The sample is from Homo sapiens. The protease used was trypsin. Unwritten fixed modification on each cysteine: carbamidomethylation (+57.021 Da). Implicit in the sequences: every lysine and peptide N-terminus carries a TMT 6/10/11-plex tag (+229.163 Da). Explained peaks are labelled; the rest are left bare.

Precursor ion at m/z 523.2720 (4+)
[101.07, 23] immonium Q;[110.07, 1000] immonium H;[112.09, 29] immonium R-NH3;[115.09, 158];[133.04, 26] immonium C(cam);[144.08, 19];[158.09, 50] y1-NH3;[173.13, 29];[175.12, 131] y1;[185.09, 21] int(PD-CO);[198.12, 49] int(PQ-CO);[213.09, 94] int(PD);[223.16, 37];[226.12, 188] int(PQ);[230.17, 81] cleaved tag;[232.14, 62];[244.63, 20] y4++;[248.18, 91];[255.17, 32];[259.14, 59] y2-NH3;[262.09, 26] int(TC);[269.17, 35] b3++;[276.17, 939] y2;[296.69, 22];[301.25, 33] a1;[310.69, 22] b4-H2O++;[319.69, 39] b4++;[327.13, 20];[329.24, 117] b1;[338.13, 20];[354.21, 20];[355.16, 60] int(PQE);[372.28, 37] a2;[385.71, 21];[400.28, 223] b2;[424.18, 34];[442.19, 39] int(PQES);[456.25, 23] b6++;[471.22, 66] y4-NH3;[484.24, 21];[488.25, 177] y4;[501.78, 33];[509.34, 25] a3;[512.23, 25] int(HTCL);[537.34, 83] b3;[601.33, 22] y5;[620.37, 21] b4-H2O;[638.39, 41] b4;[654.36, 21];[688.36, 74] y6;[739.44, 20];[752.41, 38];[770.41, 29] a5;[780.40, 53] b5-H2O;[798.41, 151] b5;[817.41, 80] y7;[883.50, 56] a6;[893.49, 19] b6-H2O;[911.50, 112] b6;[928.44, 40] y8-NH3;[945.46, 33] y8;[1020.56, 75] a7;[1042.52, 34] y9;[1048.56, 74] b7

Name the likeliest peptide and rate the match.
VAHTCLHPQESLPDTR (0.99)

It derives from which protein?
Cyclin-T1 (CCNT1, O60563), residues 107 to 122.